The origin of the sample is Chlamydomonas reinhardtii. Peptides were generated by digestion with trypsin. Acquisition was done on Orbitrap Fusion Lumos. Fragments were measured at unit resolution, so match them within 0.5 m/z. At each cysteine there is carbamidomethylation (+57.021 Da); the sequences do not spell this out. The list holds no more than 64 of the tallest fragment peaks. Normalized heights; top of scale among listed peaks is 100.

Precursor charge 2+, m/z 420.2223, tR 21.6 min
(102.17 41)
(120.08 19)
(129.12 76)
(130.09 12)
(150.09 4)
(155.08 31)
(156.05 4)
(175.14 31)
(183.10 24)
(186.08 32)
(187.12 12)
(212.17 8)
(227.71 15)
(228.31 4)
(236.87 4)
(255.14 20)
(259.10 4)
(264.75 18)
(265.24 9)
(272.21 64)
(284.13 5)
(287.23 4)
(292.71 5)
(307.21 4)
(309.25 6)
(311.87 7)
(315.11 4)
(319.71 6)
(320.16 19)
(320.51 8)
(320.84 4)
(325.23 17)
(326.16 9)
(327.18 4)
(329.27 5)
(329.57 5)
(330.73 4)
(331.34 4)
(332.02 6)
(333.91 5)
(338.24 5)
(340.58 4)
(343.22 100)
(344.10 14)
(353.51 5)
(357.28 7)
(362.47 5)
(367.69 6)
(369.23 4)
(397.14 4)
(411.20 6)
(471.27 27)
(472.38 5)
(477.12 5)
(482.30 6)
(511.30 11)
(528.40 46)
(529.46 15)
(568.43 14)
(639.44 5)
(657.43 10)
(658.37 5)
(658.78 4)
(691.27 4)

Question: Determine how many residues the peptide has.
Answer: 8 residues.

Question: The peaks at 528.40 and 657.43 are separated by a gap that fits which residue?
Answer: That is a gap of 129.03, so it matches glutamate (E) (residue mass 129.04).

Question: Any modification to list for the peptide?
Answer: Yes, specifically cyclisation to pyroglutamate on the N-terminus.

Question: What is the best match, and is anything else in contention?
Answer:
  [-17.0265]-QAEGKAPR: high, 99%

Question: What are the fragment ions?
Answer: {"a2": 155.08, "y1": 175.14, "b2": 183.10, "y2-NH3": 255.14, "y5 2+": 264.75, "y2": 272.21, "a3": 284.13, "y6-H2O 2+": 320.16, "y3-H2O": 325.23, "y3": 343.22, "b4": 369.23, "y4": 471.27, "y4 M+1": 472.38, "y5-NH3": 511.30, "y5": 528.40, "y5 M+1": 529.46, "b6": 568.43, "y6-H2O": 639.44, "y6": 657.43, "y6 M+1": 658.37}

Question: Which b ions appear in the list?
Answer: b2, b4 and b6.

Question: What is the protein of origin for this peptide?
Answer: Uncharacterized protein (CHLRE_01g011000v5, A8HP90), residues 48 to 55.

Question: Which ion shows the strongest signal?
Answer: m/z 343.22 is labelled y3, which refers to the last 3 residues (APR), charge 1+.